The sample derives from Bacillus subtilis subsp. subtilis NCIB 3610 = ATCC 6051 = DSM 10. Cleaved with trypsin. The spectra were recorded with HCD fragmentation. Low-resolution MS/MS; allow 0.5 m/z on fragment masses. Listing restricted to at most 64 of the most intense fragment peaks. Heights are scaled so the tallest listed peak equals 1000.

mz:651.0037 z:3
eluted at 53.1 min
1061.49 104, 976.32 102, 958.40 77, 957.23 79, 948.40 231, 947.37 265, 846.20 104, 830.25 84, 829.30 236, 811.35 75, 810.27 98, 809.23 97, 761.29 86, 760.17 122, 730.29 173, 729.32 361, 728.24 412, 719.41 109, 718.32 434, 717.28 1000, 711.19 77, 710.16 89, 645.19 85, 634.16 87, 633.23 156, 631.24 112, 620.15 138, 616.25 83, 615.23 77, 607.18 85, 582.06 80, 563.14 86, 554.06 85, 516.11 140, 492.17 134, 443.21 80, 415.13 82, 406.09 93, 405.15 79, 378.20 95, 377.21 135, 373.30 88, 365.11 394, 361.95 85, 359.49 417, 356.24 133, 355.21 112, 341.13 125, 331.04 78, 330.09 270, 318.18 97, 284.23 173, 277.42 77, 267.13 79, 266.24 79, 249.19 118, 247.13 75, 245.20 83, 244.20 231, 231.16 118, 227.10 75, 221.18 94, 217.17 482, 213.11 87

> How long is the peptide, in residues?
Its length is 18 residues.

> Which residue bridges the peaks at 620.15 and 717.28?
Gap 97.13: proline (P), residue mass 97.05.

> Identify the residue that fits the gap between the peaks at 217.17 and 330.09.
Observed difference: 112.92. Matching residue: leucine or isoleucine (L/I). Residue mass: 113.08.

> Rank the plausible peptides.
* SELLATYLLTEPGADTEK - 99%

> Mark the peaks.
217.17 b2
330.09 b3
359.49 y7^2
377.21 y3
443.21 b4
492.17 y4
563.14 y5
615.23 b6
620.15 y6
645.19 precursor-18^3
717.28 y7
718.32 y7+i
829.30 y8-17 or b16-18^2
846.20 y8
947.37 y9

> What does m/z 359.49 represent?
That peak, m/z 359.49, is y7^2: the last 7 residues (PGADTEK), charge 2+.

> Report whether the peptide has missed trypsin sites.
The peptide contains none.